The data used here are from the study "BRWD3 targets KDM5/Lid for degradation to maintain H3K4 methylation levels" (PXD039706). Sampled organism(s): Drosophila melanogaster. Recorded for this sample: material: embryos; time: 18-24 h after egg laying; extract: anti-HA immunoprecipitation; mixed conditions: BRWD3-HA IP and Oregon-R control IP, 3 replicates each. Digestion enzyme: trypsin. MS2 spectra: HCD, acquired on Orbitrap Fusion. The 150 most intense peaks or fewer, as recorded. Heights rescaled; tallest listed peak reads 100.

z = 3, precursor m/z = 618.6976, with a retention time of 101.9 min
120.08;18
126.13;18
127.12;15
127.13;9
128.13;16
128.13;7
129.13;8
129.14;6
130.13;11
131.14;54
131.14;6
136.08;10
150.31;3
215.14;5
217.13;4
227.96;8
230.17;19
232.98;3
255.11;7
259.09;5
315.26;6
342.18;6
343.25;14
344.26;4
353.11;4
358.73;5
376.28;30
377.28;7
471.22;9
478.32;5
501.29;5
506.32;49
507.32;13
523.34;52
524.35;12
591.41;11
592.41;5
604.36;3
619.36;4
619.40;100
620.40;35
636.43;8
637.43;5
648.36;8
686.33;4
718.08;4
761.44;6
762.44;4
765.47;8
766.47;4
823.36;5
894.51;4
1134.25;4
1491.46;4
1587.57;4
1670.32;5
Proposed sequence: (+229.16)-IYIPPFEEIFK(+229.16)
Confidence: 99%
Mods: a TMT 6/10/11-plex tag on the N-terminus and a TMT 6/10/11-plex tag on K11
Formula: C87[13C]8H142N14[15N]2O21
Precursor mass error: -1.9 ppm
Share of listed intensity explained: 66%
Cleavages seen: 7 of 10
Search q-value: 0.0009
Taxon: Drosophila melanogaster
Observed mass: 1853.071 Da
Fragment matches:
  120.08 immonium F
  126.13 reporter
  127.12 reporter
  127.13 reporter
  128.13 reporter
  128.13 reporter
  129.13 reporter
  129.14 reporter
  130.13 reporter
  131.14 reporter
  131.14 reporter
  136.08 immonium Y
  230.17 cleaved tag
  259.09 int. EE
  315.26 a1
  342.18 int. PPF
  343.25 b1
  344.26 b1 M+1
  376.28 y1
  377.28 y1 M+1
  471.22 int. PPFE
  478.32 a2
  506.32 b2
  507.32 b2 M+1
  523.34 y2
  524.35 y2 M+1
  591.41 a3
  592.41 a3 M+1
  636.43 y3
  637.43 y3 M+1
  765.47 y4
  766.47 y4 M+1
  894.51 y5